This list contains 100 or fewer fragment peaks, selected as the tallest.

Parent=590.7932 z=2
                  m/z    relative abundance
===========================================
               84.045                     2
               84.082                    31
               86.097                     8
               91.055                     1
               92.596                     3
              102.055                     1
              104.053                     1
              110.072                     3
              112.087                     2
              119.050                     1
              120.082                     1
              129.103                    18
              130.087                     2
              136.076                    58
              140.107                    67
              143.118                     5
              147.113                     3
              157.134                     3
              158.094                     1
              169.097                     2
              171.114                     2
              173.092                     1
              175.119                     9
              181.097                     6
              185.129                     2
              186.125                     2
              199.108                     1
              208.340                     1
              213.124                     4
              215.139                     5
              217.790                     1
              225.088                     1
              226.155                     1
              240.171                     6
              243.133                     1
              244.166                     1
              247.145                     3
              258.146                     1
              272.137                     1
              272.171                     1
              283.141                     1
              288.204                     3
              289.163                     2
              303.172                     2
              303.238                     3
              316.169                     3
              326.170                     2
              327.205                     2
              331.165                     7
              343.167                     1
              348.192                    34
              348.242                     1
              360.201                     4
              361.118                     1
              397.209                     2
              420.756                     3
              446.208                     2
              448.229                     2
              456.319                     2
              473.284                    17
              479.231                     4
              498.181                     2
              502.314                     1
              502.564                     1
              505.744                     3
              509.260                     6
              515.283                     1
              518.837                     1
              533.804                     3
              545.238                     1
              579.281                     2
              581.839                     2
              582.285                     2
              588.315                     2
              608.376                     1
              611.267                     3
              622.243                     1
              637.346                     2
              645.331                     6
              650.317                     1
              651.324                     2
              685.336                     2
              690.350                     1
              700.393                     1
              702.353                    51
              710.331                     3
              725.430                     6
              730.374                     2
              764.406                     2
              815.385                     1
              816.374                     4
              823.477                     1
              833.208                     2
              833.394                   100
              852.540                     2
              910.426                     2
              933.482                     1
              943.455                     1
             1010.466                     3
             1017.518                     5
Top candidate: LAMTREMNSK
Match confidence: medium, 65%
Could also be: something unlisted (very low, 35%)
Observed mass: 1179.572 Da
Fragment matches: b7 833.394 | b6 702.353 | y3 348.192 | imm. K-NH3 84.082 | y1-H2O 129.103 | imm. L/I 86.097 | y3-NH3 331.165 | y4 479.231 | b7-NH3 816.374 | y1 147.113 | a2 157.134 | b3 316.169 | b2 185.129 | parent-NH3 2+ 582.285 | imm. R-NH3 112.087 | y1-NH3 130.087 | b6-NH3 685.336 | imm. E-H2O 84.045 | imm. M 104.053 | b6-NH3 2+ 343.167 | b7-H2O 815.385 | imm. E 102.055

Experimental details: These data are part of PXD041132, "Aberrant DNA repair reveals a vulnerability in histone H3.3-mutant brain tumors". Sample species: Homo sapiens. Conditions of this sample: strain: U2OS; material: cells (histone gel bands from total extract). Enzyme used for proteolysis: trypsin. The spectra come from Q Exactive HF, and fragmentation was by HCD.